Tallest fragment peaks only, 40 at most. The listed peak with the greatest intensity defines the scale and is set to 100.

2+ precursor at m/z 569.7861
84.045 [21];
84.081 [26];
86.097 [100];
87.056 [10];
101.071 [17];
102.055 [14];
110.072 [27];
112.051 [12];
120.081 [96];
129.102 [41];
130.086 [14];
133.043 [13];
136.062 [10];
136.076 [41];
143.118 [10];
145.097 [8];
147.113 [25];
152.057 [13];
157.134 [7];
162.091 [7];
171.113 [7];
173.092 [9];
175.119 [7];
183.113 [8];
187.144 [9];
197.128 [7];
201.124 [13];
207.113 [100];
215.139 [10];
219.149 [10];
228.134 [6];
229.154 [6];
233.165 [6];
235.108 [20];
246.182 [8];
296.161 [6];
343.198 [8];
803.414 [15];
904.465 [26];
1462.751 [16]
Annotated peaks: 147.113 y1 +K; 246.182 y2 +V; 803.414 y7; 904.465 y8 +T; 235.108 b2 +SF; 129.102 y1-H2O; 130.086 y1-NH3; 229.154 y2-NH3; 207.113 a2; 145.097 TA-CO internal; 173.092 TA internal; 84.045 immonium E-H2O; 84.081 immonium K-NH3; 86.097 immonium L/I; 102.055 immonium E; 120.081 immonium F
Peptide matches: {"SFTAEEDIVK": "90%"}
Mods: none
Monoisotopic mass: 1137.5554 Da
Matched intensity: 65%
Cleavages seen: 4 of 9
Source protein: AP-3 complex subunit beta-2 (Ap3b2, Q9JME5)
Precursor neutral mass: 1137.558 Da

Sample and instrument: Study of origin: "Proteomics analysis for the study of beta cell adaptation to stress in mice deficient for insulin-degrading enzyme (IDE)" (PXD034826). This one is from Mus musculus. Proteolysis: trypsin. For these measurements the instrument was timsTOF. Peaks come from MaxQuant's processed lists, in which most multiply charged fragments are given as 1+.